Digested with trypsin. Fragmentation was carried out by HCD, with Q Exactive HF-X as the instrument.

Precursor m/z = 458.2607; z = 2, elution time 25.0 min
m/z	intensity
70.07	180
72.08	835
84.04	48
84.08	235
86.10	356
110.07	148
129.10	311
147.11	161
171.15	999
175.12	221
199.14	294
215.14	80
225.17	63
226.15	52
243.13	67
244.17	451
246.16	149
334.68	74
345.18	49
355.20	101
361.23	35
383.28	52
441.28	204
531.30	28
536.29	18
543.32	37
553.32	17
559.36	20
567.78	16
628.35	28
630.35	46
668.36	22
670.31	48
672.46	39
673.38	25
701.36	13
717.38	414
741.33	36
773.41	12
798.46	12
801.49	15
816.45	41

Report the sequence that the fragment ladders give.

The 2+ precursor at m/z 458.2607 corresponds to a neutral mass of 914.507 Da.

y series | from C-terminus | start H2O + H+ (19.018):
y1 147.11: +128.09 = K
y2 244.17: +97.06 = P
y(n) 630.35: +386.18 = a stretch of undetermined residues
y(n) 717.38: +87.03 = S
y(n) 816.45: +99.07 = V
From the last y ion to the whole peptide (MH+): 99.06 = V

Reading the b ions from the N-terminus, with a proton (1.007) as the start:
b2 199.14: +198.13 = tentatively V + V
b(n) 543.32: +344.18 = a stretch of undetermined residues
Last b ion to MH+ minus water: 354.18 = a stretch of undetermined residues

Given the precursor mass, the b ion at 543.32 and the y ion at 630.35 break bonds that are 257.15 apart: a gap, perhaps E + K, or R + T
Given the precursor mass, the b ion at 543.32 and the y ion at 244.17 break bonds that are 129.03 apart: E

Together the steps give VVS{257.15}EPK, with each open stretch written as its mass.

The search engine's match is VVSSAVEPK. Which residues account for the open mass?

SAV weighs 257.138, for the gap of 257.15.
The peptide's calculated mass is 914.507 Da.

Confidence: 0.99
Peak labels:
- 147.11: y1
- 244.17: y2
- 630.35: y6
- 717.38: y7
- 816.45: y8
- 199.14: b2
- 543.32: b6
- 129.10: y1-H2O
- 226.15: y2-H2O
- 355.20: b4-H2O
- 171.15: a2
- 345.18: internal-VSSA
- 70.07: immonium P
- 72.08: immonium V
- 84.04: immonium E-H2O
- 84.08: immonium K-NH3